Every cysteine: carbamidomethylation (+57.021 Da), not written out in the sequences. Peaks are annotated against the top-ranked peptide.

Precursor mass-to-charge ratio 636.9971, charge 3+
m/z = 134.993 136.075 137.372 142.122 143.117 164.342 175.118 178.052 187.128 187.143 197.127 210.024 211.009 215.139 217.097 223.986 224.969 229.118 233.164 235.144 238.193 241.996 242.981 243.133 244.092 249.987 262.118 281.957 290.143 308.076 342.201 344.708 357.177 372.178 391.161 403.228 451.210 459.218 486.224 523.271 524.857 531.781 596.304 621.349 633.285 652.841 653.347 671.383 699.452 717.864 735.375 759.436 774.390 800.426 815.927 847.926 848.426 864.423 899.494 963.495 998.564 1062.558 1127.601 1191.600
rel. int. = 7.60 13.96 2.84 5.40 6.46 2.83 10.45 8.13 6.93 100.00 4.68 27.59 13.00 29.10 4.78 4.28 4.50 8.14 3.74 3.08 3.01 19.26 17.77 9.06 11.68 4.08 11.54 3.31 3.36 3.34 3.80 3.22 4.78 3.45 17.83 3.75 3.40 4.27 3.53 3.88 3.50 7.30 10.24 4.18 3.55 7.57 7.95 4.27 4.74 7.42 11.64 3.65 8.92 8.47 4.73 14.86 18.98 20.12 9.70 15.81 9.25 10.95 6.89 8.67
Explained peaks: y1 +R = 175.118, y2 +D = 290.143, y3 +I = 403.228, y6 +GM[Oxidation]K = 735.375, y7 +E = 864.423, y8 +V = 963.495, y9 +V = 1062.558, y9(2+) = 531.781, y10 +E = 1191.600, y10(2+) = 596.304, y11(2+) +L = 652.841, y13(2+) +NE = 774.390, y14(2+) +F = 847.926, b2 +TL = 215.139, y6-CH4SO = 671.383, y7-CH4SO = 800.426, y8-CH4SO = 899.494, y9-CH4SO = 998.564, y9-NH3(2+) = 523.271, y10-CH4SO = 1127.601, y14-CH4SO(2+) = 815.927, b2-H2O = 197.127, b4-NH3 = 459.218, a2 = 187.143, int(EV) = 229.118, int(EL) = 243.133, int(NE) = 244.092, int(FN) = 262.118, int(LEV) = 342.201, int(NEL) = 357.177, int(ELE) = 372.178, int(FNE) = 391.161, int(NELE) = 486.224, y11(2+) 13C = 653.347, y14(2+) 13C = 848.426
ID: TLFNELEVVEGM[Oxidation]KIDR
Posterior probability: 99%
Next best: nothing close
Mods: oxidation on M12
Backbone bonds with an ion: 11 of 15

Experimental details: Material from Brassica oleracea var. botrytis was analysed. Acquisition instrument: Q Exactive.